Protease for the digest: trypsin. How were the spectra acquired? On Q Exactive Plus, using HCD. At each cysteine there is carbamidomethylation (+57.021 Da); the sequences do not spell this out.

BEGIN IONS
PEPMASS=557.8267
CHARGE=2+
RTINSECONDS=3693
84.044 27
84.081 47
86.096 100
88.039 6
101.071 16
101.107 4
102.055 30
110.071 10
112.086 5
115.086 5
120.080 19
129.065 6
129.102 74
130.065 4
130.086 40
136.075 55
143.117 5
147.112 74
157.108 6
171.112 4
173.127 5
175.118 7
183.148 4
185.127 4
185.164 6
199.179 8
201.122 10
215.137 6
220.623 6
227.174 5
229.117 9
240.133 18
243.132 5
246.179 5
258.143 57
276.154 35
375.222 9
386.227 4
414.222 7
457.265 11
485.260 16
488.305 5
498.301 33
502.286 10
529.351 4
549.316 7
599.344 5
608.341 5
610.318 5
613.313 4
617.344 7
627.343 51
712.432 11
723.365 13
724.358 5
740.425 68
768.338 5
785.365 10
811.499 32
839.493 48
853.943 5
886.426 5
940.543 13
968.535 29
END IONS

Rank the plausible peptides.
RLLDQ(+0.98)IVEK, 0.99

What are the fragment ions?
ion	m/z
immonium E-H2O	84.04
immonium K-NH3	84.08
immonium L/I	86.10
immonium D	88.04
immonium K	101.11
immonium E	102.06
immonium R-NH3	112.09
y1-H2O	129.10
y1-NH3	130.09
y1	147.11
LL-CO internal	199.18
LD-CO internal	201.12
Q(+0.98)I-CO internal	215.14
LL internal	227.17
LD internal	229.12
Q(+0.98)I internal	243.13
y2-H2O	258.14
y2	276.15
y3	375.22
y7-H2O++	414.22
y4	488.31
b4	498.30
p-NH3++	549.32
a5	599.34
b5-NH3	610.32
y5	617.34
b5	627.34
a6	712.43
b6	740.43
a7	811.50
b7	839.49
a8	940.54
b8	968.54